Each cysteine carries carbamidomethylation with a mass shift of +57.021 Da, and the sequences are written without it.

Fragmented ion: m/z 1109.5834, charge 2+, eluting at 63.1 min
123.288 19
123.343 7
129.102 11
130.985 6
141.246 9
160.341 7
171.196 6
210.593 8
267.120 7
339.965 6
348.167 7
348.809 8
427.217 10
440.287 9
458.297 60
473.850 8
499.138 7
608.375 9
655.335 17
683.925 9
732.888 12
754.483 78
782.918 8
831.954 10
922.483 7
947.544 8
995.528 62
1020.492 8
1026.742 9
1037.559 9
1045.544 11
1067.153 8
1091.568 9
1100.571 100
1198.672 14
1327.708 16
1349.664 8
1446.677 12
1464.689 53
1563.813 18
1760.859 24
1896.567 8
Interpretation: EVPTEVVHETVEDPAKPTLK, probability 99%
Modified residues: none; Elemental formula: C98H160N24O34; Monoisotopic mass: 2217.1529 Da; Mass error: -0.3 ppm; Protein match: Uncharacterized protein (AXG93_3751s1060, A0A176W0X1); Protein positions: 90-109; Protein's organism: Marchantia polymorpha; Observed mass: 2217.152 Da
Fragment matches: 129.102: y1-H2O | 427.217: b4 | 440.287: y4-H2O | 458.297: y4 | 608.375: int PAKPTL | 655.335: b6 | 732.888: y13++ | 754.483: y7 | 831.954: y15++ | 995.528: y18++ | 1020.492: b9 | 1100.571: p-H2O++ | 1198.672: y11 | 1327.708: y12 | 1349.664: b12 | 1446.677: b13-H2O | 1464.689: b13 | 1563.813: y14 | 1760.859: b16

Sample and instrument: Sample: Marchantia polymorpha. The protease here was trypsin. The instrument in this experiment was Q Exactive Plus; ions were fragmented by HCD.